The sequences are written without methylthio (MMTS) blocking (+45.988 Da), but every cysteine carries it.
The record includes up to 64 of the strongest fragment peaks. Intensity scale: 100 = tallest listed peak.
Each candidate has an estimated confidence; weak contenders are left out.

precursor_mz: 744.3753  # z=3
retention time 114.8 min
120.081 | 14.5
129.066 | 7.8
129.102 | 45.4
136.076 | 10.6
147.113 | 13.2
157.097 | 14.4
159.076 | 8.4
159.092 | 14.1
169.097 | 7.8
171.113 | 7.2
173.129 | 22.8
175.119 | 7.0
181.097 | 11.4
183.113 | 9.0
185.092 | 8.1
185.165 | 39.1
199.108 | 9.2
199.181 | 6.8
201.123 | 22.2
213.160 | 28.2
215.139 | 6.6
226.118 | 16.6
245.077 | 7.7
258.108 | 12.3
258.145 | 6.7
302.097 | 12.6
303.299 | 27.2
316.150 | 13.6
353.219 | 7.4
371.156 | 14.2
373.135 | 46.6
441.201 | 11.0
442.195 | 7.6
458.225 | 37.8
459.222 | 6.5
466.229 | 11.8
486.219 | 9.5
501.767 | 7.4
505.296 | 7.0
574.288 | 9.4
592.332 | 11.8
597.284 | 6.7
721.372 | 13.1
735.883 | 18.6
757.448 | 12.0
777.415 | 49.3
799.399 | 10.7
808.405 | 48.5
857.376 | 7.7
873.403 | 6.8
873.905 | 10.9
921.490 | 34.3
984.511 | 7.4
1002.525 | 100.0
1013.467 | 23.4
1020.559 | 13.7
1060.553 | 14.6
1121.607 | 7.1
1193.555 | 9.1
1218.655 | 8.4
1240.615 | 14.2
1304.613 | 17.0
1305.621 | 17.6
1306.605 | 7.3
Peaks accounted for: 129.10 (a2), 147.11 (y1), 157.10 (b2), 159.09 (immonium W), 201.12 (y4-NH3 2+), 258.15 (internal VGT), 505.30 (y5), 592.33 (y6), 597.28 (b12-H2O 2+), 721.37 (y7), 808.41 (y8), 921.49 (y9), 1013.47 (b10), 1020.56 (y10), 1121.61 (y11), 1193.56 (b12-H2O), 1218.66 (y12)
Peptide call: GVGTGDKPDWPTVLSESSATVK (confidence 90%)
Modifications: none | Chemical formula: C97H155N25O35 | Precursor mass error: -3.4 ppm | Share of listed intensity explained: 28% | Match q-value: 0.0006 | Residues whose order the peaks leave open: G1-V2, G3-W10, S18-V21

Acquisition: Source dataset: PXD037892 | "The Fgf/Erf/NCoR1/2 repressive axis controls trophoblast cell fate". The biological material was derived from Mus musculus. The sample: strain: TSGFP trophoblast stem cell line; material: trophoblast stem cells; genotype: Tbl1x-3xFlag overexpression; treatment: PD0325901; dose: 3 µM; extract: anti-FLAG co-immunoprecipitation of nuclear extract, on-bead digest; method: Q Exactive HF. The peptides come from proteins digested with trypsin. Ions fragmented via HCD.